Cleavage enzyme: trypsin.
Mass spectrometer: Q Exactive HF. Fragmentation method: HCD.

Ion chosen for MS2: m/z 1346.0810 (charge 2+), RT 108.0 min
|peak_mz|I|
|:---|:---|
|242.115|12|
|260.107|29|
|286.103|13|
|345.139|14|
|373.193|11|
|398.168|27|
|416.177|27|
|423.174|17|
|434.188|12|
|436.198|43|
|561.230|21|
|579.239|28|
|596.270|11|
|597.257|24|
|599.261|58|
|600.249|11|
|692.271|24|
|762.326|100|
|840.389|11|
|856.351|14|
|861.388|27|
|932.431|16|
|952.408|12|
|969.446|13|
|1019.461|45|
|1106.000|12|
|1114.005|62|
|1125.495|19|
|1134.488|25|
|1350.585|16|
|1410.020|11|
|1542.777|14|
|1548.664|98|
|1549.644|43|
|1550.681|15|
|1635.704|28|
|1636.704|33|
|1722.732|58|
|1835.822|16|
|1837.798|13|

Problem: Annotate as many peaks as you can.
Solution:
- 260.107: int MQ
- 345.139: b4-H2O
- 373.193: int MQL
- 416.177: b5-H2O
- 434.188: b5
- 436.198: y3
- 579.239: b6-H2O
- 597.257: b6
- 599.261: y4
- 762.326: y5
- 856.351: b8
- 861.388: y6
- 932.431: y7
- 952.408: b9-NH3
- 969.446: b9
- 1019.461: y8
- 1125.495: b11-H2O
- 1134.488: y9
- 1548.664: y13
- 1635.704: y14
- 1636.704: y14 13C
- 1722.732: y15
- 1835.822: y16

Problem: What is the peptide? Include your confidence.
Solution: SSSTAYMQLSSPTSEDSAVYYC[+57.0215]TR
Probability correct: 99%
Close rivals: none found

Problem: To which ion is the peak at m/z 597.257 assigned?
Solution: m/z 597.257 is due to b6, that is, the first 6 residues (SSSTAY), charge 1+.